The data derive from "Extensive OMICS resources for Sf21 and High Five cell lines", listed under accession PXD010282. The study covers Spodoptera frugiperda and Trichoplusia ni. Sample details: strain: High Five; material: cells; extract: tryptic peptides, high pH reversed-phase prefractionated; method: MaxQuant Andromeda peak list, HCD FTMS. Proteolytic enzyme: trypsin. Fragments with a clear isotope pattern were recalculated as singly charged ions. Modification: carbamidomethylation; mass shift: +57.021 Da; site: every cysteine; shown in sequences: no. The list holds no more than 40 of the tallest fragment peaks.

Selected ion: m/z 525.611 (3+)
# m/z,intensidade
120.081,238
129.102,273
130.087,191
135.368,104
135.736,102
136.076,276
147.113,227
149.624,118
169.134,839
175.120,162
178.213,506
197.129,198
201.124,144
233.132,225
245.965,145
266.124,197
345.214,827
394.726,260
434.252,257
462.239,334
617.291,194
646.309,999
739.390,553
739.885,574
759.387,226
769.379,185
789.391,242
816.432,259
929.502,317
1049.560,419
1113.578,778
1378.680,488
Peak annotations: y1 (147.113), y3 (345.214), y6 (646.309), y7 (759.387), y11 (1113.578), y14 (1378.680), y15++ (739.390), b2 (197.129), b5 (462.239), b9 (816.432), b10 (929.502), y1-H2O (129.102), y1-NH3 (130.087), a2 (169.134), a5 (434.252), internal GAH (266.124), y15++ isotope (739.885)
Ranking:
* PVGAHPSGLIGEDPTK - 90%
Modified residues: none | Formula: C69H111N19O23 | Calculated mass: 1573.8100 Da | Share of listed intensity explained: 69% | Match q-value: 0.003 | Measured neutral mass: 1573.811 Da | Residues whose order the peaks leave open: G3-H5, P6-L9, G11-D13, P14-T15